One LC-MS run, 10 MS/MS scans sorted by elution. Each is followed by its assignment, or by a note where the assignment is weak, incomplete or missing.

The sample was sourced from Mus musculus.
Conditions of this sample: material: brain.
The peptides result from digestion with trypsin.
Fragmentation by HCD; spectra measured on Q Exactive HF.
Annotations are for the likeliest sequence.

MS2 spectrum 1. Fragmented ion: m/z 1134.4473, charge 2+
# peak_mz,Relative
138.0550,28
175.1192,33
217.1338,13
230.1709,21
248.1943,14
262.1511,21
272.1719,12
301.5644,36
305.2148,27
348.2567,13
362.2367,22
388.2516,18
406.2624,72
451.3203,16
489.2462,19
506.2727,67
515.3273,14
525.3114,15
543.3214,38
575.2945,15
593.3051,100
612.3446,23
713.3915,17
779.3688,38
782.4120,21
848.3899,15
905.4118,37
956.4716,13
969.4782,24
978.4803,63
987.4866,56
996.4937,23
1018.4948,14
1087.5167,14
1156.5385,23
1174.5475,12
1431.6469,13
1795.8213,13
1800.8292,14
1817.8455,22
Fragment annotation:
m/z 175.1192: y(1) +R
m/z 262.1511: y(2) +S
m/z 506.2727: y(4) +PF
m/z 593.3051: y(5) +S
m/z 779.3688: y(7) +GE
m/z 406.2624: b(1) +[+304.2071]-T
m/z 543.3214: b(2) +H
m/z 489.2462: y(4)-NH3
m/z 575.2945: y(5)-H2O
m/z 848.3899: y(8)-H3PO4
m/z 905.4118: y(9)-H3PO4
m/z 1018.4948: y(10)-H3PO4
m/z 525.3114: b(2)-H2O
m/z 612.3446: b(3)-H3PO4
m/z 713.3915: b(4)-H3PO4
m/z 515.3273: a(2)
m/z 305.2148: tag ion
Ranking:
1. [+304.2071]-THS[+79.9663]TSSS[+79.9663]IGS[+79.9663]GESPFSR (unlikely)
2. [+304.2071]-THS[+79.9663]TS[+79.9663]SSIGS[+79.9663]GESPFSR (unlikely)
3. [+304.2071]-THS[+79.9663]TSS[+79.9663]SIGS[+79.9663]GESPFSR (unlikely)
4. [+304.2071]-THSTS[+79.9663]SS[+79.9663]IGS[+79.9663]GESPFSR (unlikely)

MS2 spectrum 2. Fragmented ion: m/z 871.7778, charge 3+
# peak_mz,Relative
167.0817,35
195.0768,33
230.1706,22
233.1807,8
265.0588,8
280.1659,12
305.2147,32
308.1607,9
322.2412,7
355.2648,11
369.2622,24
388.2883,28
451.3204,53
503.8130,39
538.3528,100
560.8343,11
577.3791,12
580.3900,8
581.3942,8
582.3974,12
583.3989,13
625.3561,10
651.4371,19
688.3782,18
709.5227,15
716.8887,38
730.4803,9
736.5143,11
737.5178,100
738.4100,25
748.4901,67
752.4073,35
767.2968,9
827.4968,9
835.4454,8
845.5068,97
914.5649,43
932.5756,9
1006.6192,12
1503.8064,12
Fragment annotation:
m/z 451.3204: y(1) +K[+304.2071]
m/z 737.5178: b(1) +[+304.2071]-K[+304.2071]
m/z 369.2622: b(1)++
m/z 716.8887: b(7)++
m/z 1503.8064: b(8) +A
m/z 752.4073: b(8)++
m/z 308.1607: y(2)-NH3++
m/z 709.5227: a(1)
m/z 305.2147: tag ion
Ranking:
1. [+304.2071]-K[+304.2071]MNDFGMAEEFAT[+79.9663]K[+304.2071] as its M+2 isotope (unlikely)

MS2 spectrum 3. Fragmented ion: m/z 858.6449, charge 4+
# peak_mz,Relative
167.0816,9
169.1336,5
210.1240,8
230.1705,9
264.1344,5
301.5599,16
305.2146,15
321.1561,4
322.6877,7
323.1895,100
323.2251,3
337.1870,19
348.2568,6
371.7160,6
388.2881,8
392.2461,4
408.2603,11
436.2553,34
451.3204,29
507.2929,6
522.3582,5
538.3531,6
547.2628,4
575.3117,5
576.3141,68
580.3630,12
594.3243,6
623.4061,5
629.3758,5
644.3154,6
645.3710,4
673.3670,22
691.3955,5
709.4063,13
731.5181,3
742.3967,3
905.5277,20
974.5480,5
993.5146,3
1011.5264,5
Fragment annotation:
m/z 451.3204: y(1) +K[+304.2071]
m/z 580.3630: y(2) +E
m/z 709.4063: y(3) +E
m/z 905.5277: y(5) +PV
m/z 436.2553: b(1) +[+304.2071]-M
m/z 507.2929: b(2) +A
m/z 691.3955: y(3)-H2O
m/z 974.5480: y(6)-H3PO4
m/z 742.3967: y(10)-H3PO4++
m/z 576.3141: b(3)-H3PO4
m/z 673.3670: b(4)-H3PO4
m/z 1011.5264: b(8)-H3PO4
m/z 408.2603: a(1)
m/z 305.2146: tag ion
Ranking:
1. [+304.2071]-MAS[+79.9663]PPPSGPPSAAHT[+79.9663]PFHQS[+79.9663]PVEEK[+304.2071] (possible)
2. [+304.2071]-MAS[+79.9663]PPPSGPPS[+79.9663]AAHTPFHQS[+79.9663]PVEEK[+304.2071] (unlikely)
3. [+304.2071]-MASPPPS[+79.9663]GPPSAAHT[+79.9663]PFHQS[+79.9663]PVEEK[+304.2071] (unlikely)

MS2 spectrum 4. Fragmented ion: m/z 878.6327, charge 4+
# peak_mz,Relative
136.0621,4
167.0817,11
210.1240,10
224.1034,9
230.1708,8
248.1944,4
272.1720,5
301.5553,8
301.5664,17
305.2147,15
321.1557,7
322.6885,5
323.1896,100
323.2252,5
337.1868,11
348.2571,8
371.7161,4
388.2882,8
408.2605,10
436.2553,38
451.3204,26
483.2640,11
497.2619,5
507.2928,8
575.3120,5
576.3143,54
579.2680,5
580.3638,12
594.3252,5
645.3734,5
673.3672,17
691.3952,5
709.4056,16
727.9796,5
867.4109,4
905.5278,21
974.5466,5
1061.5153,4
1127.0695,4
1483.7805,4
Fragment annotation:
m/z 451.3204: y(1) +K[+304.2071]
m/z 580.3638: y(2) +E
m/z 709.4056: y(3) +E
m/z 905.5278: y(5) +PV
m/z 436.2553: b(1) +[+304.2071]-M
m/z 507.2928: b(2) +A
m/z 691.3952: y(3)-H2O
m/z 974.5466: y(6)-H3PO4
m/z 1483.7805: y(10)-H3PO4
m/z 576.3143: b(3)-H3PO4
m/z 673.3672: b(4)-H3PO4
m/z 408.2605: a(1)
m/z 305.2147: tag ion
Ranking:
1. [+304.2071]-MAS[+79.9663]PPPSGPPS[+79.9663]AAHT[+79.9663]PFHQS[+79.9663]PVEEK[+304.2071] (possible)
2. [+304.2071]-MAS[+79.9663]PPPS[+79.9663]GPPSAAHT[+79.9663]PFHQS[+79.9663]PVEEK[+304.2071] (unlikely)
3. [+304.2071]-MAS[+79.9663]PPPS[+79.9663]GPPS[+79.9663]AAHTPFHQS[+79.9663]PVEEK[+304.2071] (unlikely)

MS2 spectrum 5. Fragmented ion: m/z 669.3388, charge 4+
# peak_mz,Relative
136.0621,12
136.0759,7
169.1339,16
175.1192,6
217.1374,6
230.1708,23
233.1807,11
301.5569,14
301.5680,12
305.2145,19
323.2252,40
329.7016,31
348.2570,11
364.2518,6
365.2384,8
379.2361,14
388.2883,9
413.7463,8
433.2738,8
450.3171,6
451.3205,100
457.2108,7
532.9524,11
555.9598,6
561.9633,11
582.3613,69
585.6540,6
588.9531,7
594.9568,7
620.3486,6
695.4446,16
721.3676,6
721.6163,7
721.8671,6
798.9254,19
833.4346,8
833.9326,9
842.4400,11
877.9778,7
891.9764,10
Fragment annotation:
m/z 451.3205: y(1) +K[+304.2071]
m/z 582.3613: y(2) +M
m/z 695.4446: y(3) +L
m/z 433.2738: b(1) +[+304.2071]-Q
m/z 329.7016: b(3)-H3PO4++
m/z 379.2361: b(4)-H3PO4++
m/z 305.2145: tag ion
Ranking:
1. [+304.2071]-QRS[+79.9663]VSQERLEDS[+79.9663]VLMK[+304.2071] as its M+1 isotope (possible)
2. [+304.2071]-QRS[+79.9663]VS[+79.9663]QERLEDSVLMK[+304.2071] as its M+1 isotope (unlikely)

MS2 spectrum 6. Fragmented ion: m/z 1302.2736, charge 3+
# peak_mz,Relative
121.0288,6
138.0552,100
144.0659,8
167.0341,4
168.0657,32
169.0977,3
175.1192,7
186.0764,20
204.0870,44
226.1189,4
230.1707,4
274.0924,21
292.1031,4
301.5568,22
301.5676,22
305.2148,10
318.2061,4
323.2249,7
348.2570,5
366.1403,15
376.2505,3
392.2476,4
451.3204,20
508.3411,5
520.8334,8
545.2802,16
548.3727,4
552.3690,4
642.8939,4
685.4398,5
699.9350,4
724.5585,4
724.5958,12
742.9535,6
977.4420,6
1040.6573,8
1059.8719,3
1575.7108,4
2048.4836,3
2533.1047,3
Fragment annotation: none
Ranking: no peptide assigned

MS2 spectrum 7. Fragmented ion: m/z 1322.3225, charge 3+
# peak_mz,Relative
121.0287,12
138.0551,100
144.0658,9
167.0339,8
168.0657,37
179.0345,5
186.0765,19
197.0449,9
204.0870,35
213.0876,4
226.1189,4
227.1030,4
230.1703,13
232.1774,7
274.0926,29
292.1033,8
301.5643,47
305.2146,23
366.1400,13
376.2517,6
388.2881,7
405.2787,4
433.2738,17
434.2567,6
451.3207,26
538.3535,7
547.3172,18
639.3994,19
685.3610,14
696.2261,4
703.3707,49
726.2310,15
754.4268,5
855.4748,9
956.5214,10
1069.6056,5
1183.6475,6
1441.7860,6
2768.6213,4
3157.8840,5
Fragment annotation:
m/z 451.3207: y(1) +K[+304.2071]
m/z 538.3535: y(2) +S
m/z 639.3994: y(3) +T
m/z 754.4268: y(4) +D
m/z 855.4748: y(5) +T
m/z 956.5214: y(6) +T
m/z 1069.6056: y(7) +L
m/z 1183.6475: y(8) +N
m/z 433.2738: b(1) +[+304.2071]-Q
m/z 547.3172: b(2) +N
m/z 703.3707: b(4)-H3PO4
m/z 405.2787: a(1)
m/z 305.2146: tag ion
Ranking:
1. [+304.2071]-QNSS[+79.9663]PPSS[+79.9663]LNK[+304.2071]NNSAIDSGINLTTDTSK[+304.2071] as its M+2 isotope (unlikely)
2. [+304.2071]-QNSS[+79.9663]PPSSLNK[+304.2071]NNS[+79.9663]AIDSGINLTTDTSK[+304.2071] as its M+2 isotope (unlikely)
3. [+304.2071]-QNSS[+79.9663]PPS[+79.9663]SLNK[+304.2071]NNSAIDSGINLTTDTSK[+304.2071] as its M+2 isotope (unlikely)
4. [+304.2071]-QNSS[+79.9663]PPSSLNK[+304.2071]NNSAIDS[+79.9663]GINLTTDTSK[+304.2071] as its M+2 isotope (unlikely)

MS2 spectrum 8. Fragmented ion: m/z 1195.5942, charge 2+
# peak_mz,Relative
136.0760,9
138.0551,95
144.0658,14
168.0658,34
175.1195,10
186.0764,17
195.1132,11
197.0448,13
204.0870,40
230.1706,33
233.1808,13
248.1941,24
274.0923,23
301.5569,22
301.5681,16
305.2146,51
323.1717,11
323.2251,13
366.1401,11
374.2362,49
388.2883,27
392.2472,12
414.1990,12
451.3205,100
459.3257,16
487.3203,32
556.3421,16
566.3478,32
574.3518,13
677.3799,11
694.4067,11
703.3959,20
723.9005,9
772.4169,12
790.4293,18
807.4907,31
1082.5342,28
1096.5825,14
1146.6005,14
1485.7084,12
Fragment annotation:
m/z 451.3205: y(1) +K[+304.2071]
m/z 566.3478: y(2) +D
m/z 694.4067: y(3) +Q
m/z 807.4907: y(4) +L
m/z 1096.5825: y(7) +SSD
m/z 677.3799: y(3)-NH3
m/z 487.3203: b(2)-H3PO4
m/z 574.3518: b(3)-H3PO4
m/z 703.3959: b(4)-H3PO4
m/z 790.4293: b(5)-H3PO4
m/z 1082.5342: b(7)-H3PO4
m/z 136.0760: immonium Y
m/z 305.2146: tag ion
Ranking:
1. [+304.2071]-S[+79.9663]LSESYELSSDLQDK[+304.2071] as its M+1 isotope (possible)
2. [+304.2071]-SLS[+79.9663]ESYELSSDLQDK[+304.2071] as its M+1 isotope (unlikely)

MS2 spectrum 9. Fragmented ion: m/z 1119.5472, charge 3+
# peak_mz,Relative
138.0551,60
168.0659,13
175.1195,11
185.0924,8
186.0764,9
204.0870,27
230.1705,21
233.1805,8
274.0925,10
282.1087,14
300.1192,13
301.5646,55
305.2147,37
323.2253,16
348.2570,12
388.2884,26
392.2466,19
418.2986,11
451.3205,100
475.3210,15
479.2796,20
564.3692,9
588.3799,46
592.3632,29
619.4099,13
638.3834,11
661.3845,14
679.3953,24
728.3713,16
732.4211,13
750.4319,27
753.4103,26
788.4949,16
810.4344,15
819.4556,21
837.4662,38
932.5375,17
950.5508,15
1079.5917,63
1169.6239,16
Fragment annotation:
m/z 451.3205: y(1) +K[+304.2071]
m/z 588.3799: y(2) +H
m/z 788.4949: y(4) +SL
m/z 392.2466: b(1) +[+304.2071]-S
m/z 479.2796: b(2) +S
m/z 592.3632: b(3) +L
m/z 679.3953: b(4) +S
m/z 750.4319: b(5) +A
m/z 837.4662: b(6) +S
m/z 950.5508: b(7) +L
m/z 1079.5917: b(8) +E
m/z 661.3845: b(4)-H2O
m/z 732.4211: b(5)-H2O
m/z 819.4556: b(6)-H2O
m/z 932.5375: b(7)-H2O
m/z 564.3692: a(3)
m/z 305.2147: tag ion
Ranking:
1. [+304.2071]-SSLSASLEPDS[+79.9663]LGLGSANSS[+79.9663]QDSLHK[+304.2071] as its M+1 isotope (unlikely)
2. [+304.2071]-SSLSASLEPDS[+79.9663]LGLGSANS[+79.9663]SQDSLHK[+304.2071] as its M+1 isotope (unlikely)
3. [+304.2071]-SSLSASLEPDS[+79.9663]LGLGS[+79.9663]ANSSQDSLHK[+304.2071] as its M+1 isotope (unlikely)
4. [+304.2071]-SSLSASLEPDSLGLGS[+79.9663]ANSS[+79.9663]QDSLHK[+304.2071] as its M+1 isotope (unlikely)

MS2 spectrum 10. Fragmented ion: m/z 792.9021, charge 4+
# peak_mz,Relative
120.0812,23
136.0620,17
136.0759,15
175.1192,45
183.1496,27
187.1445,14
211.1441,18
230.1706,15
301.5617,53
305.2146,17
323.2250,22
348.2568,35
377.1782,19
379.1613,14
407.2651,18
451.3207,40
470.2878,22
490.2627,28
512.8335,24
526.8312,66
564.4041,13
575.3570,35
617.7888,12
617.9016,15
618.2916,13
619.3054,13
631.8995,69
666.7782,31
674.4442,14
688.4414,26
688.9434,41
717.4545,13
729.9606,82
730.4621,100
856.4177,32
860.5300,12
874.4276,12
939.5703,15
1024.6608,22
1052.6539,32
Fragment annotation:
m/z 175.1192: y(1) +R
m/z 377.1782: y(3) +SD
m/z 490.2627: y(4) +L
m/z 619.3054: y(5) +E
m/z 939.5703: b(5)
m/z 470.2878: b(5)++
m/z 1052.6539: b(6) +L
m/z 526.8312: b(6)++
m/z 575.3570: b(7)++ +P
m/z 631.8995: b(8)++ +L
m/z 688.4414: b(9)++ +L
m/z 874.4276: y(8)-H3PO4
m/z 729.9606: b(10)-H3PO4++
m/z 1024.6608: a(6)
m/z 183.1496: internal LP-CO
m/z 211.1441: internal LP
m/z 305.2146: tag ion
m/z 688.9434: b(9)++ 13C
m/z 730.4621: b(10)-H3PO4++ 13C
Ranking:
1. [+304.2071]-LRVEHLPLLT[+79.9663]IEPPSDS[+79.9663]SVELSDR as its M+2 isotope (possible)
2. [+304.2071]-LRVEHLPLLT[+79.9663]IEPPSDSS[+79.9663]VELSDR as its M+2 isotope (unlikely)
3. [+304.2071]-LRVEHLPLLTIEPPS[+79.9663]DS[+79.9663]SVELSDR as its M+2 isotope (unlikely)
4. [+304.2071]-LRVEHLPLLT[+79.9663]IEPPS[+79.9663]DSSVELSDR as its M+2 isotope (unlikely)